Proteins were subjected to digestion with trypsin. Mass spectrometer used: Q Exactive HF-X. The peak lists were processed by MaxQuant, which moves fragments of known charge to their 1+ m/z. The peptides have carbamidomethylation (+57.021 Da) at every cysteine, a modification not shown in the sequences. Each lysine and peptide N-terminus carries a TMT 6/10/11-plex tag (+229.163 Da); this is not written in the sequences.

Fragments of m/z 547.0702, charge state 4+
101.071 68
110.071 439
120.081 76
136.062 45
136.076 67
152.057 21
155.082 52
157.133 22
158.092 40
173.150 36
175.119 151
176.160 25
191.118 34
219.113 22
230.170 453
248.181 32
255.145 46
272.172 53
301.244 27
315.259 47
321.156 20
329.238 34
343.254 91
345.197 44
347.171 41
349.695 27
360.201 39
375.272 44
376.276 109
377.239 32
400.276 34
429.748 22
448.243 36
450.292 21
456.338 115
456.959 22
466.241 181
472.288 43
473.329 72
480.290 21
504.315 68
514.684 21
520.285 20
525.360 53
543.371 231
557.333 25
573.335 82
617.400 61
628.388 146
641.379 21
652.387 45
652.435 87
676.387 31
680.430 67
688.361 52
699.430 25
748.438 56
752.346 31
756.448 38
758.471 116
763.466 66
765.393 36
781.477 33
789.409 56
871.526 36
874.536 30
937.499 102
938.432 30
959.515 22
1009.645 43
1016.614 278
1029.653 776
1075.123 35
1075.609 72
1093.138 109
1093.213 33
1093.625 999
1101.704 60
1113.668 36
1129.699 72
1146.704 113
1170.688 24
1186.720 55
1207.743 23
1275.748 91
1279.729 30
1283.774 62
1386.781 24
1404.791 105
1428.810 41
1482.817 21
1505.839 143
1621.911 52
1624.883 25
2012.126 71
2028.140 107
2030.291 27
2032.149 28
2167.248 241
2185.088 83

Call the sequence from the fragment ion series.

Precursor m/z 547.0702 at 4+ works out to 2184.252 Da neutral mass.

Here is the y series, read from the C-terminus and starting from water plus a proton (19.018):
y 652.387: +633.369 = an unread stretch
y 1009.645: +357.258 = K(+229.16)
y 1146.704: +137.059 = H
y 1275.748: +129.044 = E
y 1404.791: +129.043 = E
y 1505.839: +101.048 = T
Delta (MH+ - last y): 679.42 = an unread stretch

Stepping through the b ions from the N-terminus, beginning from a proton (1.007):
b1 343.254: +342.247 = L/I with the terminal +229.16
b2 456.338: +113.084 = L/I
b3 543.371: +87.033 = S
b4 680.430: +137.059 = H
b5 781.477: +101.047 = T

Reading, N- to C-terminus: LLSHTEEHK(633.369 Da) (unresolved stretches are given as masses). I and L are not distinguished.

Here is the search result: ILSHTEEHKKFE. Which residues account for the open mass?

The gap of 633.369 is K[TMT6plex]FE, calculated 633.369.
The whole peptide comes to 2184.251 Da, against 2184.252 measured.

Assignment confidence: 0.99
Ions assigned: 652.387 -> y3 +KFE | 1009.645 -> y4 +K | 1146.704 -> y5 +H | 1275.748 -> y6 +E | 1404.791 -> y7 +E | 1505.839 -> y8 +T | 343.254 -> b1 +I | 456.338 -> b2 +L | 543.371 -> b3 +S | 680.430 -> b4 +H | 781.477 -> b5 +T | 520.285 -> b7^2+ +EE | 1386.781 -> y7-18 | 1624.883 -> y9-18 | 525.360 -> b3-18 | 763.466 -> b5-18 | 315.259 -> a1 | 652.435 -> a4 | 1093.138 -> precursor^2+ | 110.071 -> H immonium | 120.081 -> F immonium | 230.170 -> intact tag